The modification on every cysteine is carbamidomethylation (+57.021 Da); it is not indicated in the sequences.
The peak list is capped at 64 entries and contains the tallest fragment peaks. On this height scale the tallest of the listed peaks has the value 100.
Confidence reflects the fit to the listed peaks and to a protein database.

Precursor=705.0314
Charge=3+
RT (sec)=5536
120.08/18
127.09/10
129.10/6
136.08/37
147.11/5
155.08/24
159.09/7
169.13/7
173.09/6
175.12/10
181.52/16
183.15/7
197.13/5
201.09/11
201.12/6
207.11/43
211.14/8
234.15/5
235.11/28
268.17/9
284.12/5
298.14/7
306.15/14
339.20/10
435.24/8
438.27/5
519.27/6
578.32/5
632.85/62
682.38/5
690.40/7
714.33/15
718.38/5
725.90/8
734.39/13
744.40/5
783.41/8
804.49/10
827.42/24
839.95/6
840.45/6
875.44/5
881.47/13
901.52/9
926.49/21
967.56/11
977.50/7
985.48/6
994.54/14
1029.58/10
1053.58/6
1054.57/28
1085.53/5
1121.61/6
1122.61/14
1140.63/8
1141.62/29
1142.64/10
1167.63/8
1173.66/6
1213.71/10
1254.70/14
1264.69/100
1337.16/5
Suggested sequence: AYAELDSVPLQVLCHEIR 0.99
Theoretical neutral mass: 2112.0674 Da; Mass error: +2.4 ppm; Share of listed intensity explained: 54%; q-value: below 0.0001; Protein match: Phosphatidylcholine transfer protein (TGME49_231000, A0A125YIF3); Residues: 687-704; Protein's organism: Toxoplasma gondii
Peaks accounted for: immonium Y = 136.08, internal VP-CO = 169.13, internal AE-CO = 173.09, y1 = 175.12, internal PL-CO = 183.15, internal VP = 197.13, internal AE = 201.09, a2 = 207.11, internal PL = 211.14, b2 = 235.11, b3 = 306.15, internal PLQ = 339.20, internal VPLQ = 438.27, y8-NH3++ = 519.27, y10++ = 632.85, y11++ = 682.38, y5 = 714.33, y12++ = 725.90, y13++ = 783.41, y6 = 827.42, y14++ = 839.95, y14++ 13C = 840.45, y7 = 926.49, y9 = 1167.63, y10 = 1264.69

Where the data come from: Sample: Toxoplasma gondii ME49. Conditions of this sample: strain: ME49; extract: in-gel tryptic digest. Protein cleavage by trypsin. The mass spectrometer was Orbitrap Eclipse.